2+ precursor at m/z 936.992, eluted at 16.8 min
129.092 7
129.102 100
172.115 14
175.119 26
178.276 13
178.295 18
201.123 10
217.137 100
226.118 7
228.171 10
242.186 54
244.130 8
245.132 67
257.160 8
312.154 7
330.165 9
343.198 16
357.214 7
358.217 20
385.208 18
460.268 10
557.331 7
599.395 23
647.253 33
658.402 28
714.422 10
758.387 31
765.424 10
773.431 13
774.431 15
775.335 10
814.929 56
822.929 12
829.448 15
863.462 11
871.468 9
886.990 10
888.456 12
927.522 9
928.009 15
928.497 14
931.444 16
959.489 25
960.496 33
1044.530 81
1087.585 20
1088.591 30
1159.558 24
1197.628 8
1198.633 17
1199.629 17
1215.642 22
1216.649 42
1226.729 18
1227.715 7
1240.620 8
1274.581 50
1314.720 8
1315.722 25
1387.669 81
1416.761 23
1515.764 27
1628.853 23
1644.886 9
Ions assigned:
647.25 y6
931.44 y8
1044.53 y9
1159.56 y10
1274.58 y11
1387.67 y12
1515.76 y13
758.39 y13 2+
1628.85 y14
814.93 y14 2+
871.47 y15 2+
245.13 b2
358.22 b3
599.40 b5
714.42 b6
829.45 b7
1226.73 b10
863.46 b15 2+
217.14 a2
242.19 int(LK)
357.21 int(KID)
ID: MILKIDDIRKPGESEE
Confidence: high, 99%
Other possibilities: none close
Molecular formula: C80H137N21O28S
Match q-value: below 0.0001
Protein: T-complex protein 1 subunit epsilon (Cct5, P80316)
Probable second peptide in the scan: VKDLTVQKADDVVWVR (2+, m/z 936.02): y1 175.12, b2 228.17, b3 343.20, y3 460.27, b5 557.33, y5 658.40, y6 773.43, y7 888.46, y8 959.49, y9 1087.59, y10 1215.64, y11 1314.72

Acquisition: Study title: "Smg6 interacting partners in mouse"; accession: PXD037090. Sample source (organism): Mus musculus. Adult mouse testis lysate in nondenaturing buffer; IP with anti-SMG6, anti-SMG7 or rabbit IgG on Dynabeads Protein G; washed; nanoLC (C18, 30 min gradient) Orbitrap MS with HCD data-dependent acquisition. Conditions of this sample: material: chromatoid body from testis; genotype: Smg6 germ-cell conditional knockout (Ngn3-Cre); extract: DDX4 immunoprecipitation (chromatoid body isolation). Proteolytic enzyme: trypsin. Spectra were acquired by HCD fragmentation; the instrument was LTQ Orbitrap Elite.